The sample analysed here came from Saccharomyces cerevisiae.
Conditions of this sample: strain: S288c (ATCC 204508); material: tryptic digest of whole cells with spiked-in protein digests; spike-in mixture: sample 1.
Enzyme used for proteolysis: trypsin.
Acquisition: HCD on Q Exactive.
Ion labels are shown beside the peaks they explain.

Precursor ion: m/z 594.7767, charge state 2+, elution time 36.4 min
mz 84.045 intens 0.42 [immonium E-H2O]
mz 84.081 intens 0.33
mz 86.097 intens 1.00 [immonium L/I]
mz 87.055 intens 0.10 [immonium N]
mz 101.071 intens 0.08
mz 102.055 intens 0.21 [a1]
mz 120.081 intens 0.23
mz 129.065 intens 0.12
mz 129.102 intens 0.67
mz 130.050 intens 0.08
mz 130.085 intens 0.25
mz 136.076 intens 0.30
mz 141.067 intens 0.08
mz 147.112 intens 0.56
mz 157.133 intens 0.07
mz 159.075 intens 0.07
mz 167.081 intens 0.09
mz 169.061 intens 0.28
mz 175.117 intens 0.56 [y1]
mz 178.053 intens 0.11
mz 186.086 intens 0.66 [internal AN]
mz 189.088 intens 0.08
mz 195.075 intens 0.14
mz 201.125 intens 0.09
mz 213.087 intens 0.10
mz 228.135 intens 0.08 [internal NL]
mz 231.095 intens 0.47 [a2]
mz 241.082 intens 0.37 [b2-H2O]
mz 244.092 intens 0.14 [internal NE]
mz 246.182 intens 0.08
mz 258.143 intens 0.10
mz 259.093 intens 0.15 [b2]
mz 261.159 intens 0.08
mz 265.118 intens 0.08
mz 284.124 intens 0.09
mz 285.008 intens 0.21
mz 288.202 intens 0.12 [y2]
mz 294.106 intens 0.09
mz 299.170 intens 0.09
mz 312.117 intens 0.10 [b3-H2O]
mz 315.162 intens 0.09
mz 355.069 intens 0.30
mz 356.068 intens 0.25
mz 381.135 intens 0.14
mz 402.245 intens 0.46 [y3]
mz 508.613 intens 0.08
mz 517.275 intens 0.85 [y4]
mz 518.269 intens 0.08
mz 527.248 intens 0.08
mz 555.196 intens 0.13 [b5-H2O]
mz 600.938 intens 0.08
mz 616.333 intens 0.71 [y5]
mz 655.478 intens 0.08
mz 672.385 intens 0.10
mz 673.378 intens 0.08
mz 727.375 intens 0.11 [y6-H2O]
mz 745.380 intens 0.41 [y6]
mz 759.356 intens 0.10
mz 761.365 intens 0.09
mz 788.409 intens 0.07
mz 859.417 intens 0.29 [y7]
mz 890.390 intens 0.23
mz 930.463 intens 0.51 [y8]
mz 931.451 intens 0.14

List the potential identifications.
EEANEVDNLR
Est. probability: 99%
Other contenders: nothing close

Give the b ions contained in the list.
b2.

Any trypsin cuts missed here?
It has none.

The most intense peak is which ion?
The signal at m/z 86.097 corresponds to immonium L/I, namely the immonium ion of leucine or isoleucine.

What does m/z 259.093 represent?
That's b2 at m/z 259.093, in other words the first 2 residues (EE), charge 1+.